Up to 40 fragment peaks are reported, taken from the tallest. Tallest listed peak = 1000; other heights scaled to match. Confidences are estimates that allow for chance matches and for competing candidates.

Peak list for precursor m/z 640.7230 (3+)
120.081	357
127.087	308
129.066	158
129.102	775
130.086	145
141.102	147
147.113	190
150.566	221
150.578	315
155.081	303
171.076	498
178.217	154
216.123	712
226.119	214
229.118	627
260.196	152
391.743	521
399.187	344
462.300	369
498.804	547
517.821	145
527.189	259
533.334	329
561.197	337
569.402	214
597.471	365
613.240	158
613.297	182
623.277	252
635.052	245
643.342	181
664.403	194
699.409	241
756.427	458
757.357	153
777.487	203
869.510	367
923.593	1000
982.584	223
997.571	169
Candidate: KLDTQGLLQPEKPIVLK
Confidence in the match: fairly confident
Modifications: none
Precursor error: +0.8 ppm
Bonds covered: 7 of 16
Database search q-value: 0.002
From protein: Cytochrome P450 3A5 (CYP3A5, P20815)
Measured neutral mass: 1919.147 Da
Peak assignments: 129.102 = y1-18, 130.086 = y1-17, 147.113 = y1, 260.196 = y2, 462.300 = y8^2+, 517.821 = y9-17^2+, 569.402 = y5, 635.052 = precursor-17^3+, 643.342 = b6, 664.403 = PEKPIV internal, 756.427 = b7, 869.510 = b8, 923.593 = y8, 997.571 = b9

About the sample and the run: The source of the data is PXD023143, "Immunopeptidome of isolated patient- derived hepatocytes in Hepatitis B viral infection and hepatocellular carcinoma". The origin of the sample is Homo sapiens. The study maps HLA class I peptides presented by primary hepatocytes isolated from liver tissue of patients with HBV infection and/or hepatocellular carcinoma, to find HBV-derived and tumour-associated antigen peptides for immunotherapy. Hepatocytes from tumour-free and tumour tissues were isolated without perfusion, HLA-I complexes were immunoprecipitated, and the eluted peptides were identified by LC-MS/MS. Conditions of this sample: extract: HLA-I bound peptides (immunoprecipitation). Note that the peptides were measured with no protease digestion. Measured on Orbitrap Fusion Lumos (HCD).